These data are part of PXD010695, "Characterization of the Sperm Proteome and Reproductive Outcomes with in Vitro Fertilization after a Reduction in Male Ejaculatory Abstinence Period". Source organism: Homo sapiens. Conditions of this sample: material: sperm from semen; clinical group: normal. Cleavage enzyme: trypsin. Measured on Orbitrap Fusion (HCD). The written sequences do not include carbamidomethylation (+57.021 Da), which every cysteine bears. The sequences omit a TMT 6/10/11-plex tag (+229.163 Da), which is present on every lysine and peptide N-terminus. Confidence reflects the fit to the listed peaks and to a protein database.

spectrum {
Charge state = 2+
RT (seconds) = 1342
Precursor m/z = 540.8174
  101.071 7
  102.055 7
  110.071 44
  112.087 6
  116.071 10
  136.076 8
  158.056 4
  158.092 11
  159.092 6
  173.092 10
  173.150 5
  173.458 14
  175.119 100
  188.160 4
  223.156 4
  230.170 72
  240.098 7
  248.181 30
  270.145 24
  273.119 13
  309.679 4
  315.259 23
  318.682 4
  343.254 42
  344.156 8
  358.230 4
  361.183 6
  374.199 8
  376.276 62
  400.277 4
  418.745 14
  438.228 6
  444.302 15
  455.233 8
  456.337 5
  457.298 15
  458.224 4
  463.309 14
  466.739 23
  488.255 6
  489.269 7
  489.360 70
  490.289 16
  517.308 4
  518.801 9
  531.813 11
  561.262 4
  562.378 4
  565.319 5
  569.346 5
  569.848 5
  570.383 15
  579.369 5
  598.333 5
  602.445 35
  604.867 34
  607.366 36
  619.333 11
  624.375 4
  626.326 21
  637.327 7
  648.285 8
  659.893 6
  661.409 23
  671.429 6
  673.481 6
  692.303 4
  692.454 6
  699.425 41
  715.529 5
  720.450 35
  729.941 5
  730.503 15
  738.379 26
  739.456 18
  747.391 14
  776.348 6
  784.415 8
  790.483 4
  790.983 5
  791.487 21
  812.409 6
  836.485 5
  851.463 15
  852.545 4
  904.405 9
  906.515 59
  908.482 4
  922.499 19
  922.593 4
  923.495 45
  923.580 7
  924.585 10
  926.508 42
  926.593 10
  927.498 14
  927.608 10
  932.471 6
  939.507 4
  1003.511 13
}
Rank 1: LTYLADR (99%)
PTMs: only the fixed ones
Formula: C46[13C]4H82N11[15N]O14
Monoisotopic mass: 1079.6178 Da
Precursor error: +2.3 ppm
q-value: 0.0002
Source protein: Coiled-coil domain-containing protein 183 (CCDC183, Q5T5S1)
Residues: 448-454
Labelled peaks: imm R-NH3 = 112.087, imm Y = 136.076, y1-NH3 = 158.092, y1 = 175.119, intact tag = 230.170, y2-NH3 = 273.119, a1 = 315.259, b1 = 343.254, y3-NH3 = 344.156, y3 = 361.183, b2 = 444.302, precursor-H2O 2+ = 531.813, a3 = 579.369, b3 = 607.366, y5 = 637.327, a4 = 692.454, b4 = 720.450, y6 = 738.379, b5 = 791.487, b6 = 906.515